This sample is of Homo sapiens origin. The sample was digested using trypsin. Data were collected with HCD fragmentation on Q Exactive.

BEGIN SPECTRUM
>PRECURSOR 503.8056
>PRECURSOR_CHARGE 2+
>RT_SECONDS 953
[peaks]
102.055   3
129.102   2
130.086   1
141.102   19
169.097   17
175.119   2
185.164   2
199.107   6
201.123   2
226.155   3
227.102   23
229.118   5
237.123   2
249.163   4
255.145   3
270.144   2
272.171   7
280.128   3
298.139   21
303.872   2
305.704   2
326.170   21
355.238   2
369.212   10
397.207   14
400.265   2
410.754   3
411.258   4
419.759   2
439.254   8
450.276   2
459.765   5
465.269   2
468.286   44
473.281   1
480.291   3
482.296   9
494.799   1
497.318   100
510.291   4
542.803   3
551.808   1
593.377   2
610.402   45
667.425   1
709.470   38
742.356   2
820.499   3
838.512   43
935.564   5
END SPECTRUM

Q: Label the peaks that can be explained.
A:
ion	m/z
y(1)	175.119
y(2)	272.171
y(3)	400.265
y(4)	497.318
y(4)^2+	249.163
y(5)	610.402
y(5)^2+	305.704
y(6)	709.470
y(6)^2+	355.238
y(7)	838.512
y(7)^2+	419.759
y(8)	935.564
y(8)^2+	468.286
b(2)	169.097
b(3)	298.139
b(4)	397.207
b(5)	510.291
y(2)-NH3	255.145
y(4)-NH3	480.291
y(5)-NH3	593.377
y(7)-H2O	820.499
y(7)-H2O^2+	410.754
b(3)-H2O	280.128
a(2)	141.102
a(3)	270.144
a(4)	369.212
a(5)	482.296
prec-H2O^2+	494.799
internal-PE-CO	199.107
internal-EV-CO	201.123
internal-PK	226.155
internal-PE	227.102
internal-EV	229.118
internal-PEV	326.170
internal-PEVL	439.254
Imm-E	102.055

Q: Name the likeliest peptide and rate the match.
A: APEVLPKPR
ID confidence: 0.99

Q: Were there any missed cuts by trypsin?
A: Zero.

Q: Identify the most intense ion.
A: m/z 497.318 is identified as y(4), representing the last 4 residues (PKPR), charge 1+.

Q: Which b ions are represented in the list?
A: b2, b3, b4 and b5.

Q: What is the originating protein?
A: Cytochrome c oxidase subunit 6C (COX6C, P09669), residues 2 to 10.